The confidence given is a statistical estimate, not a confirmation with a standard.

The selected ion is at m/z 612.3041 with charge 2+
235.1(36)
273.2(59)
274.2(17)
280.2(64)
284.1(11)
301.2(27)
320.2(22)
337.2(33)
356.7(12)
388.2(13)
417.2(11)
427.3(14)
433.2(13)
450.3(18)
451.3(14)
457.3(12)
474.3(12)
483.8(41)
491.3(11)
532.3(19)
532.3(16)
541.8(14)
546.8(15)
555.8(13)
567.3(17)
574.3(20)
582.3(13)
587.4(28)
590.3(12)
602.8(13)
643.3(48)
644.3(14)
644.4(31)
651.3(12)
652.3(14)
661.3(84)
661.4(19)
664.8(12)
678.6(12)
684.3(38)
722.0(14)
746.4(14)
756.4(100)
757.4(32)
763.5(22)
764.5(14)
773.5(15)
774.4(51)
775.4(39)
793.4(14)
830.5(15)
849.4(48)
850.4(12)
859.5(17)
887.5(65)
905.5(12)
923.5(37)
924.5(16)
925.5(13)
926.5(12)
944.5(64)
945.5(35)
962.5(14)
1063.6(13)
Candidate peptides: {"NWSK[Carboxymethyl]SILGFN": "75%"}
Neutral mass: 1222.594 Da
Ions assigned: 273.2 [a(2)], 280.2 [y(2)], 284.1 [b(2)-17], 301.2 [b(2)], 320.2 [y(3)-17], 337.2 [y(3)], 388.2 [b(3)], 433.2 [y(4)-17], 450.3 [y(4)], 574.3 [b(4)], 643.3 [b(5)-18], 661.3 [b(5)], 746.4 [a(6)], 756.4 [b(6)-18], 757.4 [b(6)-18+i], 774.4 [b(6)], 859.5 [a(7)], 887.5 [b(7)], 905.5 [y(8)-18], 923.5 [y(8)], 924.5 [y(8)+i], 944.5 [b(8)], 945.5 [b(8)+i], 1063.6 [a(9)]

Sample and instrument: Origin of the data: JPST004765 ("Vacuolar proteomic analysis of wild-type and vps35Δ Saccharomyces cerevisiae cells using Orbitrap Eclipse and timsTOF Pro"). The sample was obtained from Saccharomyces cerevisiae. Experimental condition: strain: BY4741; material: isolated vacuoles; genotype: vps35 deletion; time: stationary phase. Peptides were produced with trypsin as the protease. Fragment masses are of low resolution, good to about 0.5 m/z.